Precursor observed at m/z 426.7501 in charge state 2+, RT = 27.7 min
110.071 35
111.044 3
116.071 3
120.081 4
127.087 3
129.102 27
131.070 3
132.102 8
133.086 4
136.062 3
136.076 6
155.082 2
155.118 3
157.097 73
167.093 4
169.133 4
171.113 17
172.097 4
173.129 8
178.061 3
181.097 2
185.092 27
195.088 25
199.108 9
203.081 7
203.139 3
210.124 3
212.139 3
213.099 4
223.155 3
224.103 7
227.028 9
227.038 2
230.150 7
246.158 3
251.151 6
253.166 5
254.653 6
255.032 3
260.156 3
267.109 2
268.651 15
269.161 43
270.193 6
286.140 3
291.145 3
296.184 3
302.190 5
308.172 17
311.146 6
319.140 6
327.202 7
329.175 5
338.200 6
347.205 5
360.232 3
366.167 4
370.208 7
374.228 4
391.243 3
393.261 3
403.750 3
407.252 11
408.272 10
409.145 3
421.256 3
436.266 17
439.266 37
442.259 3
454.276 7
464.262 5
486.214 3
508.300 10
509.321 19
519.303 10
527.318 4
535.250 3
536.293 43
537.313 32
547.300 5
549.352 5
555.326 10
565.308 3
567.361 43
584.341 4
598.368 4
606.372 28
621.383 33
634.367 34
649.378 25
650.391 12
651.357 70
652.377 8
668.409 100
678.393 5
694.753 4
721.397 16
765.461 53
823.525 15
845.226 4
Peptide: SPTKIGHL [near certain, 99%]
PTMs: none
Intensity explained: 45%
Bond coverage: 7 of 7
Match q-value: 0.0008
Measured neutral mass: 851.486 Da
Order taken from the database: none
Fragment annotation: 132.10: y1, 269.16: y2, 439.27: y4, 567.36: y5, 668.41: y6, 765.46: y7, 185.09: b2, 286.14: b3, 527.32: b5, 584.34: b6, 721.40: b7, 251.15: y2-H2O, 308.17: y3-H2O, 421.26: y4-H2O, 374.23: y7-H2O^2, 199.11: b4-NH3^2, 157.10: a2, 327.20: internal PTK, 436.27: internal KIGH, 634.37: internal PTKIGH, 110.07: imm H

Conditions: Sampled organism(s): Homo sapiens. Sample conditions: material: lung tumor tissue; clinical group: non-small cell lung carcinoma; extract: MHC class I immunoprecipitation (W6/32), eluted peptides. Which protease was used? None; the peptides were measured undigested. The experiment used orbitrap as its mass spectrometer.